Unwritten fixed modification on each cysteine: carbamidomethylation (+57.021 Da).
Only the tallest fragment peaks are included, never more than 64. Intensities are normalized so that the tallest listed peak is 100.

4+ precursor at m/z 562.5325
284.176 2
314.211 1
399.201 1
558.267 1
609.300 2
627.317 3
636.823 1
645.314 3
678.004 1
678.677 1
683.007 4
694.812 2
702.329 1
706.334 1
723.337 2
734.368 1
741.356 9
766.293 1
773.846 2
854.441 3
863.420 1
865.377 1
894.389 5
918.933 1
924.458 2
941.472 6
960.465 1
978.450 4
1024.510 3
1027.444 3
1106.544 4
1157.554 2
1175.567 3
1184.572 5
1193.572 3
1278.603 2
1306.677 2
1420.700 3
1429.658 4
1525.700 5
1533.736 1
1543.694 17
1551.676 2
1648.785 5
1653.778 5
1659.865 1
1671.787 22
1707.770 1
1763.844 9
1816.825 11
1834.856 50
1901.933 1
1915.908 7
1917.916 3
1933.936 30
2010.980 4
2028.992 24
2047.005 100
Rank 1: SILVYKDDEDKSINLDDHK (confidence 0.99)
Modifications: none | Mass error: -2.6 ppm | Matched intensity: 78% | Residues the ladder does not order: S1-I2, D7-K11, L15-D16, H18-K19
Annotated peaks: 284.176 = y(2), 314.211 = b(3), 399.201 = y(3), 609.300 = y(5)-H2O, 627.317 = y(5), 645.314 = y(16)(3+), 683.007 = y(17)(3+), 723.337 = y(6)-H2O, 741.356 = y(6), 854.441 = y(7), 924.458 = y(8)-NH3, 941.472 = y(8), 1525.700 = y(13)-H2O, 1543.694 = y(13), 1653.778 = y(14)-H2O, 1671.787 = y(14), 1816.825 = y(15)-H2O, 1834.856 = y(15), 1915.908 = y(16)-H2O, 1933.936 = y(16), 2028.992 = y(17)-H2O, 2047.005 = y(17)

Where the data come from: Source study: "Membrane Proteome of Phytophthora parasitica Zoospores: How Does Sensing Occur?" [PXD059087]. Origin (species): Phytophthora nicotianae. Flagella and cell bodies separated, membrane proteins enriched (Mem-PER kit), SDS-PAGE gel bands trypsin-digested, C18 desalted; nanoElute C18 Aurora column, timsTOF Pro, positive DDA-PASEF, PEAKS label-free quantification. Sample conditions: material: zoospore flagella membrane fraction; time: zoospore stage; medium: V8 liquid medium, then 2% water agar for 7 days, zoospores released in water; extract: membrane-enriched (Mem-PER), SDS-PAGE gel band in-gel tryptic digest. Protein cleavage by trypsin. Instrument = timsTOF Pro.